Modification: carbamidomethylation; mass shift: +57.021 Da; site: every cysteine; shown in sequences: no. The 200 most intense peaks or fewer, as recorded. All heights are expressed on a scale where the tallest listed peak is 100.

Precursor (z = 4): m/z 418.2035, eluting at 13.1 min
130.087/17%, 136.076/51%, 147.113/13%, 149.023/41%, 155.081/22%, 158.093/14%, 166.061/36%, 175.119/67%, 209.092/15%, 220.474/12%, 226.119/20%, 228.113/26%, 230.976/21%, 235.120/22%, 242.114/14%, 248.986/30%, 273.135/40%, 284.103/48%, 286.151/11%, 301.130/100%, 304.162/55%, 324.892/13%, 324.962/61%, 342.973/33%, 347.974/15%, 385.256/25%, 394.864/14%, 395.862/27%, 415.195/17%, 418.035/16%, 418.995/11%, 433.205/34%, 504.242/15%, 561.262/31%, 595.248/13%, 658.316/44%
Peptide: YHPDKNKEPGAEER
Posterior probability: 0.99
Next best: none
Molecular formula: C71H108N22O25 | Theoretical neutral mass: 1668.7856 Da | Mass error: -0.4 ppm | Explained intensity: 52% | Bond coverage: 7 of 13 | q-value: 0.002 | From protein: DnaJ heat shock protein family (Hsp40) member B1 (DNAJB1, A0A9L0R2C2) | Protein positions: 5-18 | Organism: Equus caballus
Assignments: y1 (175.119) | y2 (304.162) | y3 (433.205) | y4 (504.242) | y5 (561.262) | y6 (658.316) | b2 (301.130) | y1-NH3 (158.093) | y2-H2O (286.151) | y3-H2O (415.195) | a2 (273.135) | internal PG (155.081) | internal PGA (226.119) | internal HP (235.120) | immonium Y (136.076)

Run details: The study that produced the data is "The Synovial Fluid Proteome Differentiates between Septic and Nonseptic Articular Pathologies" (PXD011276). The sample originates from Equus caballus. Experimental condition: material: synovial fluid; health: healthy; collection: post mortem, abattoir; extract: ProteoMiner low-abundance protein enrichment, on-bead tryptic digest. Protein digestion was performed with trypsin. Note that the instrument was Q Exactive.